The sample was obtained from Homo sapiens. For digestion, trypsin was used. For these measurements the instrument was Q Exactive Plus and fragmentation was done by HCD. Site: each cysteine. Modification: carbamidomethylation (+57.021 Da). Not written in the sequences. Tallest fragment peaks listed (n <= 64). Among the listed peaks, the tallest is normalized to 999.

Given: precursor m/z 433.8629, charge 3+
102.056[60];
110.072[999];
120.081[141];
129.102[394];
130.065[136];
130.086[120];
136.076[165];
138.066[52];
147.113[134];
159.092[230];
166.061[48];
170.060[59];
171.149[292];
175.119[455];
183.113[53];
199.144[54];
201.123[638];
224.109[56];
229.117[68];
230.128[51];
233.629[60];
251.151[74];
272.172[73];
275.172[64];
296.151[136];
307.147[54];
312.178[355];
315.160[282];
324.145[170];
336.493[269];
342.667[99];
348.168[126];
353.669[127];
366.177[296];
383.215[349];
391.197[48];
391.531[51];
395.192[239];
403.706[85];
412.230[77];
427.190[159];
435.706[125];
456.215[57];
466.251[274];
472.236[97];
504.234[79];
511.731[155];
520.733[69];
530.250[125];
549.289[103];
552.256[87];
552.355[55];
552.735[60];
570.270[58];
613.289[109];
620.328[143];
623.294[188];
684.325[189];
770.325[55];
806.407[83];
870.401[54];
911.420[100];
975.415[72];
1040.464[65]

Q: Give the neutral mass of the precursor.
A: Taking the proton mass 1.00728 off the m/z and then multiplying by 3 gives 1298.567 Da.

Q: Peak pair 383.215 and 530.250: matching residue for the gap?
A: The difference is 147.035, which corresponds to methionine (M) with oxidation, residue mass 147.035.

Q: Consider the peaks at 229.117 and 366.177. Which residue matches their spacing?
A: Measured gap 137.060 versus residue mass 137.059: a match to histidine (H).

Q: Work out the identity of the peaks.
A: 175.12: y1 +R, 312.18: y2 +H, 383.22: y3 +A, 530.25: y4 +M[Oxidation], 229.12: b2 +DL, 366.18: b3 +H, 552.26: b4 +W, 623.29: b5 +A, 770.33: b6 +M[Oxidation], 466.25: y4-CH4SO, 613.29: y5-CH4SO, 684.33: y6-CH4SO, 870.40: y7-CH4SO, 348.17: b3-H2O, 201.12: a2, 251.15: int(LH), 296.15: int(HW-CO), 324.15: int(HW), 110.07: H immonium, 159.09: W immonium

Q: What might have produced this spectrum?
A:
1. DLHWAM[Oxidation]M[Oxidation]AHR - 0.99

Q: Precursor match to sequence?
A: That is an error of +1.6 ppm, since the calculated m/z is 433.8622.

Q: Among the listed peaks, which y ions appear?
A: y1, y2, y3 and y4.

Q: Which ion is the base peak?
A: Assignment for m/z 110.072: H immonium, i.e. the immonium ion of histidine.

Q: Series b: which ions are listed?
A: b2, b3, b4, b5 and b6.